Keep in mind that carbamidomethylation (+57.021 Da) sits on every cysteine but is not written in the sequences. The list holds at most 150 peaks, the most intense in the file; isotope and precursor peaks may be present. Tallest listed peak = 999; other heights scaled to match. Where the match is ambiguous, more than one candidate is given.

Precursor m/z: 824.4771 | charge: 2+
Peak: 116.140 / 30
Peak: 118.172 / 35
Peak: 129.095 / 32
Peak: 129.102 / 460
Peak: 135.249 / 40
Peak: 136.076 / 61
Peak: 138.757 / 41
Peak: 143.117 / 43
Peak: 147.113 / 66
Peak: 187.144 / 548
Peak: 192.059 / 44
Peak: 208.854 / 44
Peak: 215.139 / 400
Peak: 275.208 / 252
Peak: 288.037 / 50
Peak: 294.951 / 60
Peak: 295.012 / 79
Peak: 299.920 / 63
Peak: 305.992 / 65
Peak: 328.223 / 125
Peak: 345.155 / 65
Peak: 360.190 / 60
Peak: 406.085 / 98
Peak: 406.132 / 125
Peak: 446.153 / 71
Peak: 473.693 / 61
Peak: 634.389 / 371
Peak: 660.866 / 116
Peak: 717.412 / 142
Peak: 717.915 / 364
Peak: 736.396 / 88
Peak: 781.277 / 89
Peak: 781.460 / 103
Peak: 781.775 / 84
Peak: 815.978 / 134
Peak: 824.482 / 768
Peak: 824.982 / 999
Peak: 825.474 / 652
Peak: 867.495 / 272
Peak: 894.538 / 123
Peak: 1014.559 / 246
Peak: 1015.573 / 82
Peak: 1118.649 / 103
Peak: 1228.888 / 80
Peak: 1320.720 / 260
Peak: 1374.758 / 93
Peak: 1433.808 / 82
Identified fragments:
a2: 187.144
y1-H2O: 129.102
b2: 215.139
y5: 634.389
b8: 867.495
y11: 1320.720
y2: 275.208
b9: 1014.559
y12++: 717.412
parent-NH3++: 815.978
b3: 328.223
y7: 894.538
y11++: 660.866
y9: 1118.649
y6: 781.460
b7-H2O: 736.396
y12: 1433.808
y1: 147.113
immonium Y: 136.076
internal-PYV: 360.190
Match: TILTTSHLFPYVKK
Probability correct: 99%
Modifications: none
Calculated monoisotopic mass: 1646.9396 Da
Mass error: +0.0 ppm
Backbone bonds with an ion: 8 of 13
Taxon: Homo sapiens

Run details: Sample origin: Homo sapiens. enzyme=trypsin. Fragmentation: HCD.